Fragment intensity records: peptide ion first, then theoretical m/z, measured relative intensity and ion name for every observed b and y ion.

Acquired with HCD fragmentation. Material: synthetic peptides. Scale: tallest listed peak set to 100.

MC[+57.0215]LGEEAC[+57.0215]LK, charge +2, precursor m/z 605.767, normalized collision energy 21
<pre>
(919.455, 100.0) y8,
(292.078, 79.0) b2,
(806.371, 78.0) y7,
(540.247, 31.0) y9^2,
(405.162, 29.0) b3,
(620.307, 14.0) y5,
(1079.486, 13.0) y9,
(749.350, 10.0) y6,
(491.265, 8.0) y4,
(591.227, 6.0) b5,
(147.113, 5.0) y1,
(462.184, 5.0) b4,
(420.228, 4.0) y3,
(260.197, 3.0) y2,
(460.231, 3.0) y8^2,
(720.269, 3.0) b6,
(791.306, 3.0) b7,
(1064.421, 3.0) b9
</pre>

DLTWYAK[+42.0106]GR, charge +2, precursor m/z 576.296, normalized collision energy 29
<pre>
(636.346, 100.0) y5,
(822.426, 50.0) y6,
(473.283, 43.0) y4,
(923.473, 29.0) y7,
(229.118, 27.0) b2,
(330.166, 18.0) b3,
(402.246, 11.0) y3,
(232.140, 9.0) y2,
(411.716, 6.0) y6^2,
(462.240, 5.0) y7^2,
(175.119, 2.0) y1,
(318.677, 1.0) y5^2,
(516.245, 1.0) b4
</pre>

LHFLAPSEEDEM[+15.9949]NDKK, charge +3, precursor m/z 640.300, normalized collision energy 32
<pre>
(251.150, 100.0) b2,
(669.280, 56.0) y11^2,
(582.340, 46.0) b5,
(398.219, 45.0) b3,
(275.208, 25.0) y2,
(704.798, 21.0) y12^2,
(511.303, 13.0) b4,
(895.383, 11.0) y7,
(1337.553, 11.0) y11,
(147.113, 10.0) y1,
(780.356, 8.0) y6,
(1024.425, 8.0) y8,
(504.278, 7.0) y4,
(651.313, 7.0) y5,
(834.875, 7.0) y14^2,
(1240.500, 6.0) y10,
(448.195, 5.0) y7^2,
(390.681, 4.0) y6^2,
(512.716, 4.0) y8^2,
(620.754, 4.0) y10^2,
(761.341, 4.0) y13^2,
(1153.468, 4.0) y9,
(340.200, 3.0) b6^2,
(390.235, 3.0) y3,
(577.237, 3.0) y9^2,
(766.425, 3.0) b7,
(1408.590, 3.0) y12,
(326.160, 2.0) y5^2,
(383.716, 1.0) b7^2,
(679.393, 1.0) b6
</pre>

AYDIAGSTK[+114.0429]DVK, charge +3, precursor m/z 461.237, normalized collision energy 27
<pre>
(919.484, 100.0) y8,
(848.447, 78.0) y7,
(246.181, 44.0) y2,
(350.135, 37.0) b3,
(460.246, 33.0) y8^2,
(235.108, 32.0) b2,
(791.426, 21.0) y6,
(704.394, 20.0) y5,
(147.113, 17.0) y1,
(574.301, 15.0) y10^2,
(603.346, 15.0) y4,
(424.727, 11.0) y7^2,
(516.788, 11.0) y9^2,
(361.208, 9.0) y3,
(396.217, 8.0) y6^2,
(463.219, 6.0) b4,
(655.833, 6.0) y11^2,
(1032.568, 4.0) y9,
(352.701, 3.0) y5^2,
(534.256, 2.0) b5,
(591.277, 1.0) b6
</pre>

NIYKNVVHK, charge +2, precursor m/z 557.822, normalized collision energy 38
<pre>
(284.172, 100.0) y2,
(887.510, 86.0) y7,
(228.134, 52.0) b2,
(596.352, 48.0) y5,
(724.446, 47.0) y6,
(147.113, 34.0) y1,
(383.240, 27.0) y3,
(444.259, 18.0) y7^2,
(633.336, 15.0) b5,
(732.404, 15.0) b6,
(482.309, 10.0) y4,
(831.472, 9.0) b7,
(391.198, 7.0) b3,
(500.801, 7.0) y8^2,
(968.531, 6.0) b8,
(519.293, 5.0) b4
</pre>

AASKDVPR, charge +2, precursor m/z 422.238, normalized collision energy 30
<pre>
(486.267, 100.0) y4,
(351.201, 89.0) y6^2,
(701.394, 64.0) y6,
(386.719, 58.0) y7^2,
(371.240, 46.0) y3,
(143.081, 28.0) b2,
(614.362, 27.0) y5,
(272.172, 25.0) y2,
(307.685, 23.0) y5^2,
(175.119, 21.0) y1,
(473.235, 10.0) b5,
(230.114, 6.0) b3,
(572.304, 6.0) b6,
(772.431, 5.0) y7,
(358.208, 2.0) b4
</pre>

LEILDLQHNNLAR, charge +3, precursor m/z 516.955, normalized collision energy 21
<pre>
(653.865, 100.0) y11^2,
(243.134, 32.0) b2,
(597.323, 31.0) y10^2,
(718.386, 17.0) y12^2,
(540.781, 14.0) y9^2,
(356.218, 5.0) b3,
(483.267, 4.0) y8^2,
(362.696, 1.0) y6^2,
(724.385, 1.0) y6
</pre>

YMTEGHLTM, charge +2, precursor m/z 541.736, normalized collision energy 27
<pre>
(788.361, 100.0) y7,
(295.111, 26.0) b2,
(919.401, 20.0) y8,
(251.106, 12.0) y2,
(558.270, 12.0) y5,
(150.058, 11.0) y1,
(687.313, 11.0) y6,
(525.201, 8.0) b4,
(832.366, 7.0) b7,
(933.413, 7.0) b8,
(719.282, 5.0) b6,
(396.159, 4.0) b3,
(394.684, 2.0) y7^2,
(460.204, 2.0) y8^2,
(467.210, 2.0) b8^2
</pre>

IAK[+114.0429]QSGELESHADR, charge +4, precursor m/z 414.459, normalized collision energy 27
<pre>
(550.752, 100.0) y10^2,
(507.236, 81.0) y9^2,
(585.274, 80.0) y5,
(414.204, 78.0) y7^2,
(514.582, 60.0) y13^3,
(714.317, 56.0) y6,
(293.141, 45.0) y5^2,
(490.903, 44.0) y12^3,
(498.242, 42.0) y4,
(361.183, 40.0) y3,
(614.781, 37.0) y11^2,
(185.128, 26.0) b2,
(357.662, 23.0) y6^2,
(827.401, 23.0) y7,
(478.725, 22.0) y8^2,
(175.119, 21.0) y1,
(249.625, 16.0) y4^2,
(427.266, 13.0) b3,
(828.421, 10.0) b7,
(290.146, 9.0) y2,
(276.472, 5.0) y7^3,
(278.166, 5.0) b4^2,
(214.137, 4.0) b3^2,
(555.325, 4.0) b4,
(1013.465, 4.0) y9,
(321.682, 3.0) b5^2,
(1100.497, 3.0) y10,
(367.504, 2.0) y10^3,
(494.239, 2.0) b13^3,
(956.443, 2.0) y8,
(735.850, 1.0) y12^2
</pre>

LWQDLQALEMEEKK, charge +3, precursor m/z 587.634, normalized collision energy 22
<pre>
(731.366, 100.0) y12^2,
(300.171, 26.0) b2,
(824.406, 23.0) y13^2,
(667.337, 13.0) y11^2,
(428.229, 3.0) b3,
(609.824, 3.0) y10^2,
(275.208, 2.0) y2,
(793.376, 2.0) y6,
(553.282, 1.0) y9^2,
(664.333, 1.0) y5,
(855.436, 1.0) b7,
(906.460, 1.0) y7,
(977.497, 1.0) y8
</pre>

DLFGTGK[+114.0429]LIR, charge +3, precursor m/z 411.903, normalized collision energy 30
<pre>
(700.446, 100.0) y5,
(858.516, 90.0) y7,
(175.119, 65.0) y1,
(288.203, 63.0) y2,
(801.494, 58.0) y6,
(229.118, 47.0) b2,
(643.425, 40.0) y4,
(350.727, 30.0) y5^2,
(322.216, 26.0) y4^2,
(503.296, 22.0) y8^2,
(429.761, 18.0) y7^2
</pre>

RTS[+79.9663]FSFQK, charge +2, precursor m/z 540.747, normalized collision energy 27
<pre>
(147.113, 100.0) y1,
(934.382, 82.0) b7,
(656.340, 39.0) y5,
(806.323, 36.0) b6,
(275.171, 35.0) y2,
(659.255, 34.0) b5,
(422.240, 25.0) y3,
(509.272, 23.0) y4,
(823.339, 18.0) y6,
(425.154, 7.0) b3,
(572.223, 4.0) b4,
(330.131, 3.0) b5^2,
(412.173, 3.0) y6^2,
(924.386, 3.0) y7,
(403.665, 2.0) b6^2
</pre>